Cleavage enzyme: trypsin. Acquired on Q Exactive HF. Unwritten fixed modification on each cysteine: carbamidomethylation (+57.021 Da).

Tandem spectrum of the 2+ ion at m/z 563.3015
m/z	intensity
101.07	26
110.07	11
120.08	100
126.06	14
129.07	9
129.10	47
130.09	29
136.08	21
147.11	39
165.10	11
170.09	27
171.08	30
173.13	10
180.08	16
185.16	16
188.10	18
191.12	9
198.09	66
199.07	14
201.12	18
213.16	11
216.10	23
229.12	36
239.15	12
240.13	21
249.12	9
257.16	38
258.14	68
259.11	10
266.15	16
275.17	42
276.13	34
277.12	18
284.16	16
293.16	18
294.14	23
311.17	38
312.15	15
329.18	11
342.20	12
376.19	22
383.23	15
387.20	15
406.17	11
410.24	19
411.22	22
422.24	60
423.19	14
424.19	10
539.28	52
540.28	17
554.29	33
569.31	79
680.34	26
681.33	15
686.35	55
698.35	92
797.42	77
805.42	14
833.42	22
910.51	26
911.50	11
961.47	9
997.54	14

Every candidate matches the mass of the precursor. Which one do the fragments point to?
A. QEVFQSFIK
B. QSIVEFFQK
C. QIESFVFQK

B, sequence QSIVEFFQK.

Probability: 99%
Matched peaks:
y(1)+ 147.11
y(2)+ 275.17
y(3)+ 422.24
y(4)+ 569.31
y(5)+ 698.35
y(6)+ 797.42
y(7)+ 910.51
y(8)+ 997.54
b(2)+ 216.10
b(3)+ 329.18
y(1)-H2O+ 129.10
y(1)-NH3+ 130.09
y(2)-H2O+ 257.16
y(2)-NH3+ 258.14
y(5)-H2O+ 680.34
b(2)-H2O+ 198.09
b(2)-NH3+ 199.07
b(3)-H2O+ 311.17
b(3)-NH3+ 312.15
b(4)-H2O+ 410.24
b(4)-NH3+ 411.22
b(5)-H2O+ 539.28
b(6)-H2O+ 686.35
b(7)-H2O+ 833.42
b(8)-H2O+ 961.47
a(1)+ 101.07
a(2)+ 188.10
parent-H2O++ 554.29
internal SI-CO 173.13
internal IV-CO 185.16
internal SI 201.12
internal IV 213.16
internal VE 229.12
internal EF-CO 249.12
internal EF-H2O 259.11
internal FQ 276.13
internal EF 277.12
internal IVE 342.20
internal VEF 376.19
internal EFF-H2O 406.17
internal EFF 424.19
imm. F 120.08